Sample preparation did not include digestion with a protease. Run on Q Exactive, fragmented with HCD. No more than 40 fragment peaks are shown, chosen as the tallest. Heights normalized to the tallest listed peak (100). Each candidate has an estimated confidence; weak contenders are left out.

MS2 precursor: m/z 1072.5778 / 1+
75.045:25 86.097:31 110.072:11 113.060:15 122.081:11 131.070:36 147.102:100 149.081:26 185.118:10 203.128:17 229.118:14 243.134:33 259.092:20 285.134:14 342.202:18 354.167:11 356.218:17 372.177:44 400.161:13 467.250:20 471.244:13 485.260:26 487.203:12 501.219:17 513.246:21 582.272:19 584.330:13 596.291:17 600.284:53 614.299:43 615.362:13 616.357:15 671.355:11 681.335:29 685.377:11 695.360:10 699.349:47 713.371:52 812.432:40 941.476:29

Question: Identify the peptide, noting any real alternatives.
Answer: EEIIEVVEL
Conf.: 0.99

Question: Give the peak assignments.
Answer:
86.10 → Imm-L/I
243.13 → y2-H2O
259.09 → b2
342.20 → y3-H2O
356.22 → internal EII
372.18 → b3
467.25 → b4-H2O
485.26 → b4
596.29 → b5-H2O
614.30 → b5
685.38 → a6
695.36 → b6-H2O
713.37 → b6
812.43 → b7
941.48 → b8

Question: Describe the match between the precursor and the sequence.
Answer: With a calculated m/z of 1072.5772, the error comes to +0.5 ppm.

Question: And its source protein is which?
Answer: Angio-associated migratory cell protein (AAMP, Q13685), residues 25 to 33.